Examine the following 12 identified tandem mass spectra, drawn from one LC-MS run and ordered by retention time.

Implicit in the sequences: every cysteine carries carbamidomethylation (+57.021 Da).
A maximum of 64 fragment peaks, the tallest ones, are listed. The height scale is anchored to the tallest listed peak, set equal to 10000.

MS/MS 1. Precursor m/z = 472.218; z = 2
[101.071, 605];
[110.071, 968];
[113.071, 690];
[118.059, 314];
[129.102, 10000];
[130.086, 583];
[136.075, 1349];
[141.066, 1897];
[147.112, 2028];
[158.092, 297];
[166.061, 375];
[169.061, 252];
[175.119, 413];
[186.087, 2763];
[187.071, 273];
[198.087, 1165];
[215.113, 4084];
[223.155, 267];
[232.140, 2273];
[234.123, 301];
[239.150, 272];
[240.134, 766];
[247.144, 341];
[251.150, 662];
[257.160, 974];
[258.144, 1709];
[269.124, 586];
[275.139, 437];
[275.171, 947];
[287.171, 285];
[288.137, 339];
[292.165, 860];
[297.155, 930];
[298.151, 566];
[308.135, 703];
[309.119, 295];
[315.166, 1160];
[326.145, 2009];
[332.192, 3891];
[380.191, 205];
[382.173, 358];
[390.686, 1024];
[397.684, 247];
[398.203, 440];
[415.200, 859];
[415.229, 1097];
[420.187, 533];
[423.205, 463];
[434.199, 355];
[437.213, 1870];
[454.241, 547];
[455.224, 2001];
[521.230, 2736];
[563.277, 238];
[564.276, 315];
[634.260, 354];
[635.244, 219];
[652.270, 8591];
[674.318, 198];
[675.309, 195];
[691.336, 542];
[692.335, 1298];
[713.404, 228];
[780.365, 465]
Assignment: YKMSSDGR - 99%
Chemical formula: C38H62N12O14S; Bond coverage: 6 of 7; Species: Homo sapiens; Measured neutral mass: 942.421 Da; Order not fixed by the main ion series: S5-D6
Interpreted peaks:
652.270,y6+
215.113,y2-NH3+
521.230,y5+
232.140,y2+
136.075,imm(Y)
390.686,y7++
292.165,b2+
780.365,y7+
423.205,b3+
275.139,b2-NH3+
175.119,y1+
382.173,y7-NH3++
434.199,y4+
634.260,y6-H2O+
158.092,y1-NH3+
635.244,y6-NH3+

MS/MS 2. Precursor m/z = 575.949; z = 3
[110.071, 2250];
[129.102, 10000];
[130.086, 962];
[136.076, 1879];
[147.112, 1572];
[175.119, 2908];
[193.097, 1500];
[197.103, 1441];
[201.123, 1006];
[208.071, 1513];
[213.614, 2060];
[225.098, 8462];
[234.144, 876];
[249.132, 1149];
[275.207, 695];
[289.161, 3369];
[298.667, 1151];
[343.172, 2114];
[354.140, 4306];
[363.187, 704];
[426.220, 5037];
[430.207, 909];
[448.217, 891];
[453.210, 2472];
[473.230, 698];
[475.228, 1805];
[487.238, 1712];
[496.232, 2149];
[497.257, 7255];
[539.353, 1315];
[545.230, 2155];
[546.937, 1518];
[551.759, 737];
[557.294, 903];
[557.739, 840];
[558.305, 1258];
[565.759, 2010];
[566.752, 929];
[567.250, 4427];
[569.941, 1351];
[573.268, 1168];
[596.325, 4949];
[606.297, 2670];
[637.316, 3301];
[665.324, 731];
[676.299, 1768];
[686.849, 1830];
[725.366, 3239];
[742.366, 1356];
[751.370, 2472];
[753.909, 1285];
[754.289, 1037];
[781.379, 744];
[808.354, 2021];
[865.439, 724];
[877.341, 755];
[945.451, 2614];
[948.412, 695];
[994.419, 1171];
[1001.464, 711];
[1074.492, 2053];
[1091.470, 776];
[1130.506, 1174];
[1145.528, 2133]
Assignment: SHEVKAEGYEVAHGGR - 99%
Chemical formula: C73H112N24O25; Bond coverage: 13 of 15; Species: Homo sapiens; Measured neutral mass: 1724.825 Da; Order not fixed by the main ion series: G8-Y9
Interpreted peaks:
225.098,b2+
497.257,y5+
426.220,y4+
596.325,y6+
354.140,b3+
289.161,y3+
637.316,y12++
725.366,y7+
175.119,y1+
945.451,y9+
453.210,b4+
751.370,y14++
110.071,imm(H)
1145.528,y11+
213.614,y4++
1074.492,y10+
565.759,b10++
136.076,imm(Y)
686.849,y13++
546.937,y15+++
197.103,a2+
742.366,y14-H2O++
569.941,precursor-H2O+++
1130.506,b10+
573.268,y11++
298.667,y6++
249.132,y5++
781.379,b7+
1001.464,b9+
363.187,y7++
473.230,y9++

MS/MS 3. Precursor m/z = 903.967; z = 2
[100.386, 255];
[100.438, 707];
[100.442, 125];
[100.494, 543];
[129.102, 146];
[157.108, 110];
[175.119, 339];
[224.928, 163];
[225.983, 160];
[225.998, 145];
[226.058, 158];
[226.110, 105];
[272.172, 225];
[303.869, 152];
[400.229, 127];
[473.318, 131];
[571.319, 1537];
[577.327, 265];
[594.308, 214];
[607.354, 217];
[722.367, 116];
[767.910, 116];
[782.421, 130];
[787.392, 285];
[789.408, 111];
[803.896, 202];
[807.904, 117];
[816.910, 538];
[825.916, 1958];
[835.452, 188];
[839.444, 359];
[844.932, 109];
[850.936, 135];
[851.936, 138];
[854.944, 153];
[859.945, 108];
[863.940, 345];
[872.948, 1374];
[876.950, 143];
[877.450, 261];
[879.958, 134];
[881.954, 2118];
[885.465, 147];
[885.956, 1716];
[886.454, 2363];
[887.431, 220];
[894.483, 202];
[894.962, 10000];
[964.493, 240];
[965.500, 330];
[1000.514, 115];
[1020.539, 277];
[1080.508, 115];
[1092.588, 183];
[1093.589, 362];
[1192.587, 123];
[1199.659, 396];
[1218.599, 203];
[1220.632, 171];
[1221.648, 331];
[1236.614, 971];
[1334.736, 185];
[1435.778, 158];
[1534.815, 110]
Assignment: RTVVDSEGRTETTVTR - 90%
Chemical formula: C72H127N25O29; Bond coverage: 6 of 15; Species: Homo sapiens; Measured neutral mass: 1805.919 Da; Order not fixed by the main ion series: T2-D5, S6-E7, G8-R9, T10-E11, T12-T15
Interpreted peaks:
894.962,precursor-H2O++
825.916,y15++
571.319,b5+
1236.614,y11+
816.910,b15++
175.119,y1+
787.392,b7+
1020.539,y9+
577.327,y5+
1218.599,y11-H2O+
807.904,b15-H2O++
1000.514,b9+
789.408,y7-H2O+
157.108,y1-H2O+

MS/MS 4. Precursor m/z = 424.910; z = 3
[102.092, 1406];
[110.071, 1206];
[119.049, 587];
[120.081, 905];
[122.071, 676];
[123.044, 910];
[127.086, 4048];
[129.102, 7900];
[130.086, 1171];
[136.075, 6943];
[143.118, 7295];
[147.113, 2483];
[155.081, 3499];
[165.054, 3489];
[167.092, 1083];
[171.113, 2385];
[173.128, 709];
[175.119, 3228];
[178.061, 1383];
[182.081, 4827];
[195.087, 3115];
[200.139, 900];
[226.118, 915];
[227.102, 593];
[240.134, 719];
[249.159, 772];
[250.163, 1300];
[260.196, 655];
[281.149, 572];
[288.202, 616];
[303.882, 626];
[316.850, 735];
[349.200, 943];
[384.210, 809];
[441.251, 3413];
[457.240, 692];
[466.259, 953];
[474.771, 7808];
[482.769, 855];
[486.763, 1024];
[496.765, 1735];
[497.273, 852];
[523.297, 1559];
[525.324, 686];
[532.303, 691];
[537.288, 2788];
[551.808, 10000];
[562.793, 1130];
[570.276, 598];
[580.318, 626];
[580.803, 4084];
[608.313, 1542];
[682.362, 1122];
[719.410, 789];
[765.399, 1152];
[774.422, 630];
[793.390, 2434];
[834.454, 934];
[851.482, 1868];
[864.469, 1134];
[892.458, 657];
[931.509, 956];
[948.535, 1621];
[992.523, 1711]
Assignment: AVGPPPQTPPRR - 99%
Chemical formula: C56H93N19O15; Bond coverage: 6 of 11; Species: Homo sapiens; Measured neutral mass: 1271.708 Da; Order not fixed by the main ion series: A1-V2, P6-T8, P9-R11
Interpreted peaks:
551.808,y10++
474.771,y8++
143.118,a2+
175.119,y1+
171.113,b2+
851.482,y7+
948.535,y8+
523.297,y9++
931.509,y8-NH3+
466.259,y8-NH3++
349.200,y9+++
834.454,y7-NH3+
200.139,a3+
525.324,y4+

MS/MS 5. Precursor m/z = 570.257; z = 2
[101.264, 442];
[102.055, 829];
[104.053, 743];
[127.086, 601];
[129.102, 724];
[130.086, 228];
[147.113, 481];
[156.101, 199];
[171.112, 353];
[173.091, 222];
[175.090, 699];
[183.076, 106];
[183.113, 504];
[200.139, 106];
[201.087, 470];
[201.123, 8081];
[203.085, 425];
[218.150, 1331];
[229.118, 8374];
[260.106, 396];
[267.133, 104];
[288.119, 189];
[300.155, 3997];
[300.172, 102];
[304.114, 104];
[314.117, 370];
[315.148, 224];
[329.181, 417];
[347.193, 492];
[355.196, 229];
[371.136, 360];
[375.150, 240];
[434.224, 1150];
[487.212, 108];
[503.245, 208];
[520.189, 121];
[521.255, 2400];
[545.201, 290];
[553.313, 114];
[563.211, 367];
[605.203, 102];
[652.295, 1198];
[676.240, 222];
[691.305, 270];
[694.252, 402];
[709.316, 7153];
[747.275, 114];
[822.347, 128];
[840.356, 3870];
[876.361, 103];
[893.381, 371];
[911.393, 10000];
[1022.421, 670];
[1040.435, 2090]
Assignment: VEAMGMSSEAK - 99%
Chemical formula: C45H78N12O18S2; Bond coverage: 10 of 10; Species: Homo sapiens; Measured neutral mass: 1138.499 Da; Order not fixed by the main ion series: none
Interpreted peaks:
911.393,y9+
229.118,b2+
201.123,a2+
709.316,y7+
300.155,b3+
840.356,y8+
521.255,y5+
1040.435,y10+
218.150,y2+
652.295,y6+
434.224,y4+
102.055,imm(E)
104.053,imm(M)
129.102,y1-H2O+
175.090,int(AM-CO)
1022.421,y10-H2O+
347.193,y3+
147.113,y1+
201.087,int(EA)
203.085,int(AM)
329.181,y3-H2O+
260.106,int(AMG)
893.381,y9-H2O+
691.305,y7-H2O+
375.150,int(SSEA)
130.086,y1-NH3+
173.091,int(EA-CO)
503.245,y5-H2O+
288.119,int(SEA)
822.347,y8-H2O+
183.076,int(EA-H2O)
200.139,y2-H2O+
304.114,int(SSE)

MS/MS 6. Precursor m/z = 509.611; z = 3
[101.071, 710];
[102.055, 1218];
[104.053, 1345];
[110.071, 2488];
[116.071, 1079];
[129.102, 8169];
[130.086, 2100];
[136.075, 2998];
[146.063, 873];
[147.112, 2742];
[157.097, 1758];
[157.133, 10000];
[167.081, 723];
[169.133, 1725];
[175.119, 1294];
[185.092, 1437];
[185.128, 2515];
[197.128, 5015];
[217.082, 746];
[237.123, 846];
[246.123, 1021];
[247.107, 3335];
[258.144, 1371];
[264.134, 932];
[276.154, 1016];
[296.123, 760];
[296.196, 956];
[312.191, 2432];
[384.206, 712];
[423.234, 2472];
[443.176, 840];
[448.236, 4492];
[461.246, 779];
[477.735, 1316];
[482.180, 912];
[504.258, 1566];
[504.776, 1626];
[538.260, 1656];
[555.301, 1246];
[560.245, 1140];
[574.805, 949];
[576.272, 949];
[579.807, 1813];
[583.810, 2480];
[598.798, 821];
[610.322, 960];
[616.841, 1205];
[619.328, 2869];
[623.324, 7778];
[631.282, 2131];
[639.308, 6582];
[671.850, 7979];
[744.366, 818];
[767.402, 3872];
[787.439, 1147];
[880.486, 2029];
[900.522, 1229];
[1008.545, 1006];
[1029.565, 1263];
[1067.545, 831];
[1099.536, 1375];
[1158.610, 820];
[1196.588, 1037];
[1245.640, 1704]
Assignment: ALPSEELNRQLEK - 99%
Chemical formula: C65H111N19O23; Bond coverage: 8 of 12; Species: Homo sapiens; Measured neutral mass: 1525.811 Da; Order not fixed by the main ion series: A1-L2, N8-L11
Interpreted peaks:
157.133,a2+
129.102,y1-H2O+
671.850,y11++
623.324,y10++
448.236,y11+++
147.112,y1+
185.128,b2+
130.086,y1-NH3+
579.807,y9++
1245.640,y10+
258.144,y2-H2O+
1029.565,y8+
900.522,y7+
102.055,imm(E)
787.439,y6+
276.154,y2+
443.176,int(PSEE)
1158.610,y9+
101.071,imm(Q)

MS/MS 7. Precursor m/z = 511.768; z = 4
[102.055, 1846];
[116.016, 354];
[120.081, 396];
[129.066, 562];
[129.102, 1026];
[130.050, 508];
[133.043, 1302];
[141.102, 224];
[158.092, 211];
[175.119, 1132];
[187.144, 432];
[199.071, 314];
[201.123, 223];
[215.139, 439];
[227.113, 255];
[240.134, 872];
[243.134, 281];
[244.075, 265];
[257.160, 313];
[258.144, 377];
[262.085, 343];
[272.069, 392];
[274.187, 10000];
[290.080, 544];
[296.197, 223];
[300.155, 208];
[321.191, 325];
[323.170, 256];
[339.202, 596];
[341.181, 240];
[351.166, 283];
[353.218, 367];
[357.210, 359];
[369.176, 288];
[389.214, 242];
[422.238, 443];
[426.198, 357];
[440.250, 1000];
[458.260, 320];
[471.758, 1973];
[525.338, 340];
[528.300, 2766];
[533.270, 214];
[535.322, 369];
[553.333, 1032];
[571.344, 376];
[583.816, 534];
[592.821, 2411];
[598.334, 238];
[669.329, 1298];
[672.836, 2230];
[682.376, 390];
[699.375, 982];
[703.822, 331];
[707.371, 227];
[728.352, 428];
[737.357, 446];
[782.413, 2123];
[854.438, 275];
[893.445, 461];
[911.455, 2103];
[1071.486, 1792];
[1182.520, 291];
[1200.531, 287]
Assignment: EKVTLECELSRPNVDVR - 99%
Chemical formula: C85H146N26O30S; Bond coverage: 12 of 16; Species: Homo sapiens; Measured neutral mass: 2043.043 Da; Order not fixed by the main ion series: E1-K2, S10-R11, P12-V14
Interpreted peaks:
274.187,y2+
528.300,y9++
592.821,y10++
672.836,y11++
471.758,y8++
102.055,a1+
133.043,imm(C(cam))
175.119,y1+
553.333,b5-H2O+
440.250,b4-H2O+
699.375,y6+
240.134,b2-H2O+
339.202,b3-H2O+
290.080,int(EC)
583.816,y10-H2O++
737.357,y12++
215.139,int(TL)
187.144,int(TL-CO)
728.352,y12-H2O++
272.069,int(EC-H2O)
682.376,b6-H2O+
258.144,b2+
571.344,b5+
357.210,b3+
426.198,int(PNVD)
262.085,int(EC-CO)
458.260,b4+
257.160,y2-NH3+
243.134,int(LE)
389.214,y3+
201.123,int(VT)
158.092,y1-NH3+

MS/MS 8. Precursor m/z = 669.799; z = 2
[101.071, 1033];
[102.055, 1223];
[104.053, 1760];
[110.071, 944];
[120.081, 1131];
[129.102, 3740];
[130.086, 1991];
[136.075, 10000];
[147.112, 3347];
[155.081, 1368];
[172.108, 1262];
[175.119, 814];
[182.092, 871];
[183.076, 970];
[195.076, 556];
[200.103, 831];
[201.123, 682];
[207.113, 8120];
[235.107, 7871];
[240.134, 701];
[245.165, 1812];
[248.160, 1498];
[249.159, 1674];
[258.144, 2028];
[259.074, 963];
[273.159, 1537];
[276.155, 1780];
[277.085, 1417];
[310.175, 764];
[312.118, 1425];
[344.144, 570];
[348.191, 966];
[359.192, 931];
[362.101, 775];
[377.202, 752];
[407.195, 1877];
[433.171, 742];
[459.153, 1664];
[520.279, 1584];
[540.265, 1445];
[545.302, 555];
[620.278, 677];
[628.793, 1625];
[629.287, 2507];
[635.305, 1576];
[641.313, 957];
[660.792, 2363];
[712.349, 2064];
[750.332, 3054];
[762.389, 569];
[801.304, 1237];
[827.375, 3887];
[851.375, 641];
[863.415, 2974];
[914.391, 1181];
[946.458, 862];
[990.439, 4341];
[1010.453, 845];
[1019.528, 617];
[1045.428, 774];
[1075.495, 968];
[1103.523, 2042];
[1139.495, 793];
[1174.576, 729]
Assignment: QAEM(ox)LDDLMEK - 99%
Chemical formula: C54H91N13O22S2; Bond coverage: 9 of 10; Species: Homo sapiens; Measured neutral mass: 1337.583 Da; Order not fixed by the main ion series: Q1-A2
Interpreted peaks:
129.102,y1-H2O+
147.112,y1+
750.332,y6+
863.415,y7+
660.792,precursor-H2O++
258.144,y2-H2O+
130.086,y1-NH3+
407.195,y3+
276.155,y2+
104.053,imm(M)
459.153,b4-NH3+
520.279,y4+
635.305,y5+
312.118,b3-NH3+
172.108,a2+
801.304,b7-H2O+
102.055,imm(E)
914.391,b8-H2O+
101.071,a1+
183.076,b2-NH3+
1075.495,y9-CH4SO+
182.092,b2-H2O+
946.458,y8-CH4SO+
1010.453,y8+
200.103,b2+
1139.495,y9+
1045.428,b9-H2O+
344.144,int(LDD)
Probable second peptide in the scan: YALYDATYETK (2+), giving b2+ 235.107, y2+ 248.160, b3+ 348.191, y3+ 377.202, y4+ 540.265, y5+ 641.313, y6+ 712.349, y7+ 827.375, y8+ 990.439, y9+ 1103.523

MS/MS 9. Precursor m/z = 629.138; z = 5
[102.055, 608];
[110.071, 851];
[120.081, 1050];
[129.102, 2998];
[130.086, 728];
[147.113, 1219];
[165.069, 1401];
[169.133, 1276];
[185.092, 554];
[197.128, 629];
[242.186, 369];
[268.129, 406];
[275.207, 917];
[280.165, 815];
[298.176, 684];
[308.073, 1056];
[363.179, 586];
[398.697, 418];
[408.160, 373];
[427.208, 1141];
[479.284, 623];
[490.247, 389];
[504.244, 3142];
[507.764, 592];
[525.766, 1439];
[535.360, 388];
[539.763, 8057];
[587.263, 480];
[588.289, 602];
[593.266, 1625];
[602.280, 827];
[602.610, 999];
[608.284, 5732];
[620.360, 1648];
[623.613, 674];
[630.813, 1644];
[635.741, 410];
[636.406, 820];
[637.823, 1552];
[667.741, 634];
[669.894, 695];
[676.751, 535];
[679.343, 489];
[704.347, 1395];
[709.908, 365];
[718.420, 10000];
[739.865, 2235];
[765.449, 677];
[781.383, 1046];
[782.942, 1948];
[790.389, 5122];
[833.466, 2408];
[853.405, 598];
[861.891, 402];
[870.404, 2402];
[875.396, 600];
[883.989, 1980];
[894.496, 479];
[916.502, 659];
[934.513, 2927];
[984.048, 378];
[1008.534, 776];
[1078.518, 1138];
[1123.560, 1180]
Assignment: VRAHNM(ox)AGPGAPVTTTEPVTVQEILQRPR - 90%
Chemical formula: C134H225N43O42S; Bond coverage: 13 of 28; Species: Homo sapiens; Measured neutral mass: 3140.654 Da; Order not fixed by the main ion series: V1-M6, P9-G10, T20-R29
Interpreted peaks:
718.420,y12++
539.763,b11++
504.244,b10++
934.513,y16++
833.466,y14++
883.989,y15++
782.942,y13++
620.360,y10++
637.823,b13++
169.133,int(PV-CO)
427.208,b8++
1078.518,b11+
120.081,b2-NH3++
110.071,imm(H)
280.165,int(PVT-H2O)
669.894,y11++
298.176,int(PVT)
197.128,int(PV)
479.284,y12+++
102.055,imm(E)
588.289,b12++
853.405,b8+
363.179,b6++
679.343,b14-H2O++
398.697,b7++
984.048,y17++
709.908,y12-NH3++

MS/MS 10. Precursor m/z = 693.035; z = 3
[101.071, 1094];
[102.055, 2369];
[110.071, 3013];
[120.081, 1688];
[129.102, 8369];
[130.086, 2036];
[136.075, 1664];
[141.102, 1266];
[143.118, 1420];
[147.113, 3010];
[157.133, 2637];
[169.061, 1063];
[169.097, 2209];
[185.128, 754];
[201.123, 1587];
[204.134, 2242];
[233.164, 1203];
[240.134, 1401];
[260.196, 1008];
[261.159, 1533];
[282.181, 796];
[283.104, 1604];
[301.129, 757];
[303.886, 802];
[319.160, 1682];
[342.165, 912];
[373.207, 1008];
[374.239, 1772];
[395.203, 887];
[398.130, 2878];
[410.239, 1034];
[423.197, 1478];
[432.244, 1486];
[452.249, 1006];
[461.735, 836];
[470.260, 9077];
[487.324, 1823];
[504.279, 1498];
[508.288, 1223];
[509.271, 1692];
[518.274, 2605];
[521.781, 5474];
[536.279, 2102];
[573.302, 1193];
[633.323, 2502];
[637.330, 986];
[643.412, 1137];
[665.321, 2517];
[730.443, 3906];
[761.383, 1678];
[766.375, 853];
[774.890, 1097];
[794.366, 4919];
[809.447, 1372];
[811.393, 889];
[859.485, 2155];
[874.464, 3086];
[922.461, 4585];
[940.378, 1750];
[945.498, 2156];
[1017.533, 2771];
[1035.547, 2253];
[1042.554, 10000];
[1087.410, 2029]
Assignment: GLDHLEEKIPALQYPPEK - 99%
Chemical formula: C95H149N23O29; Bond coverage: 13 of 17; Species: Homo sapiens; Measured neutral mass: 2076.083 Da; Order not fixed by the main ion series: G1-H4, P16-E17
Interpreted peaks:
1042.554,y9+
470.260,y4+
129.102,y1-H2O+
521.781,y9++
794.366,b7+
922.461,b8+
874.464,y7+
110.071,imm(H)
147.113,y1+
1017.533,b9-H2O+
157.133,int(AL-CO)
518.274,b9++
665.321,b6+
633.323,y5+
102.055,imm(E)
1035.547,b9+
169.097,int(PA)
945.498,y8+
536.279,b5+
130.086,y1-NH3+
509.271,b9-H2O++
761.383,y6+
136.075,imm(Y)
423.197,b4+
143.118,a2+
141.102,int(PA-CO)
508.288,a5+
573.302,int(PALQY)
101.071,imm(Q)
410.239,int(PALQ)
373.207,y3+
452.249,y4-H2O+
637.330,a6+
395.203,a4+
766.375,a7+
461.735,b8++
282.181,int(IPA)
185.128,int(AL)

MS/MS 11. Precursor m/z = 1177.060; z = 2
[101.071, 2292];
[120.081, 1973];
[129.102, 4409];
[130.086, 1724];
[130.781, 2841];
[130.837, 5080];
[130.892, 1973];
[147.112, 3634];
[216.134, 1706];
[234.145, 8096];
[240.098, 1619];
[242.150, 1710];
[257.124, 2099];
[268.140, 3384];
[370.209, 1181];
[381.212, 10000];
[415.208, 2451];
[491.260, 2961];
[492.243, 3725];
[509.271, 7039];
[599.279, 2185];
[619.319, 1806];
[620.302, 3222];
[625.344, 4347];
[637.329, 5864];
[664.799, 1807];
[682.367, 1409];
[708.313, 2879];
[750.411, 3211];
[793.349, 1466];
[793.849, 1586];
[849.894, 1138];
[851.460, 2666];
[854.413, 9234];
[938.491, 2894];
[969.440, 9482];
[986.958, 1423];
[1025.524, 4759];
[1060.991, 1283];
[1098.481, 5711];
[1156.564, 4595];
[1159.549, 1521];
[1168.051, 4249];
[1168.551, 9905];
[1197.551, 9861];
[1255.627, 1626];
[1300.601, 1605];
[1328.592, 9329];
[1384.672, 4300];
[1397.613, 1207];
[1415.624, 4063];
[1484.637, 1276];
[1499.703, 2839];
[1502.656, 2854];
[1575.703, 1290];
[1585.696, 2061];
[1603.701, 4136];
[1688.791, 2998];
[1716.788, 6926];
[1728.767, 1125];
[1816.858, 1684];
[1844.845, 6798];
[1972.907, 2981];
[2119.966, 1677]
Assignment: (pyro)-QRFPLGGDDEVMSSTLQQFSK - 99%
Chemical formula: C102H157N27O35S; Bond coverage: 17 of 20; Species: Homo sapiens; Measured neutral mass: 2352.105 Da; Order not fixed by the main ion series: Q1-R2, P4-L5, G7-D8
Interpreted peaks:
381.212,y3+
1168.551,precursor-NH3++
1197.551,b11+
969.440,b9+
1328.592,b12+
854.413,b8+
234.145,y2+
509.271,y4+
1716.788,b16+
1844.845,b17+
637.329,y5+
1098.481,b10+
1025.524,y9+
1156.564,y10+
129.102,y1-H2O+
625.344,b5+
1384.672,y12+
1168.051,precursor-H2O++
1603.701,b15+
1415.624,b13+
492.243,y4-NH3+
147.112,y1+
268.140,b2+
620.302,y5-NH3+
750.411,y6+
1688.791,a16+
1972.907,b18+
491.260,y4-H2O+
938.491,y8+
708.313,b13++
1502.656,b14+
1499.703,y13+
851.460,y7+
415.208,b3+
101.071,imm(Q)
599.279,b11++
257.124,int(QQ)
1585.696,b15-H2O+
120.081,imm(F)
664.799,b12++
619.319,y5-H2O+
130.086,y1-NH3+
242.150,int(LQ)
216.134,y2-H2O+
1816.858,a17+
2119.966,b19+
1255.627,y11+
1300.601,a12+
793.849,b15-NH3++
793.349,b15-H2O++
986.958,b18++
682.367,b6+
1575.703,a15+
1484.637,b14-H2O+
1397.613,b13-H2O+
370.209,int(LQQ)
849.894,b16-H2O++
1728.767,y16+

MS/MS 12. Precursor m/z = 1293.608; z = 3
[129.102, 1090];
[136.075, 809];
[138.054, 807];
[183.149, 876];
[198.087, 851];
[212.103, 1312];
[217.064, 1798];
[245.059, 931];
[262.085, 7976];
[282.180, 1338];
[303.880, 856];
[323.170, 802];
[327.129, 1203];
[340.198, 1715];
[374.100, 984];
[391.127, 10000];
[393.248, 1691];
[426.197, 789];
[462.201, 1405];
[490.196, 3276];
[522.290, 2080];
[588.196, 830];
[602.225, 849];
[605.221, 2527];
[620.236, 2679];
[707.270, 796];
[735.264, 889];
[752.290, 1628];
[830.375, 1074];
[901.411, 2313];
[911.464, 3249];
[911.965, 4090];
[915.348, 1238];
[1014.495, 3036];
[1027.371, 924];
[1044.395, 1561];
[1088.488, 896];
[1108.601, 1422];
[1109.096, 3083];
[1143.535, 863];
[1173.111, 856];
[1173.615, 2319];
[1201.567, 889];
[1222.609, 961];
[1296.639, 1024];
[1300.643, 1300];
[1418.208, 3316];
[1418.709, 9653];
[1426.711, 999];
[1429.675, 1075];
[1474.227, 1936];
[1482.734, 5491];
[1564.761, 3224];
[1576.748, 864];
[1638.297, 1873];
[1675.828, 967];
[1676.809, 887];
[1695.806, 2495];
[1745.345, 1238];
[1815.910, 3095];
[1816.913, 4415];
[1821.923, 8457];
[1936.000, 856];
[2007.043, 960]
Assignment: M(ox)NEVDFYEPFMDEPIAIPNKPYTEEELVEFVK - 90%
Chemical formula: C178H260N36O57S2; Bond coverage: 14 of 31; Species: Homo sapiens; Measured neutral mass: 3877.802 Da; Order not fixed by the main ion series: M1-N2, P9-D12, P14-I17, P18-K20, P21-Y22, T23-V28, F30-K32
Interpreted peaks:
391.127,b3+
1418.709,y24++ 13C
1821.923,y15+
262.085,b2+
1482.734,y12+
911.965,y15++ 13C
1418.208,y24++
490.196,b4+
911.464,y15++
1109.096,y19++ 13C
620.236,int(PFMDE)
605.221,b5+
1173.615,y20++ 13C
522.290,y4+
1474.227,y25-NH3++
340.198,int(PNK)
393.248,y3+
752.290,b6+
1044.395,b8+
1108.601,y19++
462.201,a4+
282.180,int(PIA)
212.103,int(PN)
915.348,b7+
327.129,b3-CH4SO+
129.102,y1-H2O+
374.100,b3-NH3+
1222.609,y10+
245.059,b2-NH3+
1027.371,b8-NH3+
735.264,b6-NH3+
1173.111,y20++
198.087,b2-CH4SO+
588.196,b5-NH3+
136.075,imm(Y)
426.197,b4-CH4SO+

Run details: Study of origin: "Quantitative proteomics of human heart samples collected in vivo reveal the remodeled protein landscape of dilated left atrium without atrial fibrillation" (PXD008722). Species of origin: Homo sapiens. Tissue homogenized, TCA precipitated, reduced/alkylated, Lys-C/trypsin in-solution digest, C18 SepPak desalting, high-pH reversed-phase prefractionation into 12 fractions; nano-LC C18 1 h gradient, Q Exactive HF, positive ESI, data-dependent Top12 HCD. The sample: material: right atrium biopsy; clinical group: mitral valve regurgitation; fraction: 3. Digestion was done with trypsin. Method used for fragmentation: HCD.